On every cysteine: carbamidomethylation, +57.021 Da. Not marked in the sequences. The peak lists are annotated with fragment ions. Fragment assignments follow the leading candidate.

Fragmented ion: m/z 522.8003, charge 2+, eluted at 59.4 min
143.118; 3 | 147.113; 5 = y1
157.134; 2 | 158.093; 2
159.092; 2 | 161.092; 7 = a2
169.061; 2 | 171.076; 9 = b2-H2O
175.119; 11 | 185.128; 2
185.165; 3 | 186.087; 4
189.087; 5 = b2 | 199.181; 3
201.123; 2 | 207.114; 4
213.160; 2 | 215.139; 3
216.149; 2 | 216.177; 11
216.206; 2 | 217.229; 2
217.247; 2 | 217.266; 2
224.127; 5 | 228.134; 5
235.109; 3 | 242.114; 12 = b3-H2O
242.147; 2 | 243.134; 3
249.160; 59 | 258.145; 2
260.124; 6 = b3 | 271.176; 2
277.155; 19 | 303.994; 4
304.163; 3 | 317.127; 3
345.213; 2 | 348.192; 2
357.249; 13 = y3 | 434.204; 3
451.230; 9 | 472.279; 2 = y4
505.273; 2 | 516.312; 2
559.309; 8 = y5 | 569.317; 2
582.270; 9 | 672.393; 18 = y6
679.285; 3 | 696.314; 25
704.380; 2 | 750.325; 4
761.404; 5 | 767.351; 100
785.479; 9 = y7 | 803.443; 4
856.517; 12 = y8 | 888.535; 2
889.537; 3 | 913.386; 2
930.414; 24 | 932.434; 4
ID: TSAILSDPLK
Probability: 0.99
Modified residues: none
Molecular formula: C46H81N11O16
Error: -0.2 ppm
Matched intensity: 22%
Backbone bonds with an ion: 7 of 9
Protein: Ganglioside GM2 activator (GM2A, E1BI28)
Location: 62-71
Protein's organism: Bos taurus
Residues whose order the peaks leave open: T1-S2, P8-L9
Another precursor seems to contribute: LYANMFER, 2+, precursor 522.25. Ions: 175.119 [y1]; 277.155 [b2]; 304.163 [y2]; 348.192 [b3]; 451.230 [y3]; 582.270 [y4]; 696.314 [y5]; 767.351 [y6]; 930.414 [y7]

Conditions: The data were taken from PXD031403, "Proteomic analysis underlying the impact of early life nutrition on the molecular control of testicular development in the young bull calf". The sample originates from Bos taurus. Experimental condition: material: testes parenchyma. The protease used was trypsin. The spectra come from Q Exactive, and fragmentation was by HCD.